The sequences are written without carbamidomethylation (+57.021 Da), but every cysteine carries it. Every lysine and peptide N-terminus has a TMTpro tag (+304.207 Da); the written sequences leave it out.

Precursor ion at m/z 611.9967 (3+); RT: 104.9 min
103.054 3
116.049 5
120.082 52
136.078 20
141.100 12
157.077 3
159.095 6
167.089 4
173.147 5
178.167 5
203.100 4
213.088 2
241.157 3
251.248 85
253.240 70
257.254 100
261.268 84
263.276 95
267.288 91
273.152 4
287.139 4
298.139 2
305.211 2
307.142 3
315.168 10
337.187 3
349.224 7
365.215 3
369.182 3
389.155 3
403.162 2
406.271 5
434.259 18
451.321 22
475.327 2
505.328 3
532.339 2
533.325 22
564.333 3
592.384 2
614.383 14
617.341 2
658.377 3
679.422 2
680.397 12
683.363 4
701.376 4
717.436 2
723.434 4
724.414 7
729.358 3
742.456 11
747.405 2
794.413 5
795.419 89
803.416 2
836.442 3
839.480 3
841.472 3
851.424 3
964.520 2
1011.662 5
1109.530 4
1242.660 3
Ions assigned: 451.321 (y(1) +K), 614.383 (y(2) +Y), 742.456 (y(3) +Q), 434.259 (b(1) +E), 533.325 (b(2) +V), 680.397 (b(3) +F), 795.419 (b(4) +D), 505.328 (a(2)), 298.139 (internal PAE), 120.082 (Imm-F), 136.078 (Imm-Y)
Top candidate: EVFDPAEQYK
ID confidence: firm
Mods: only the fixed ones
Formula: C72[13C]14H130N14[15N]4O25
Theoretical neutral mass: 1832.9806 Da
Precursor mass error: -6.7 ppm
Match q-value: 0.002
Measured neutral mass: 1832.968 Da
Residues whose order the peaks leave open: P5-E7

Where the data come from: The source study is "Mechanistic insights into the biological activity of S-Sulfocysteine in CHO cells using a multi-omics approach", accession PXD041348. The biological source of the sample is Cricetulus griseus. Experimental condition: run type: fraction series; strain: CHO-K1 GS; material: cells; extract: tryptic peptides, high pH reversed-phase fraction; fraction: fraction 2. Protein digestion was performed with trypsin. For these measurements the instrument was timsTOF Pro.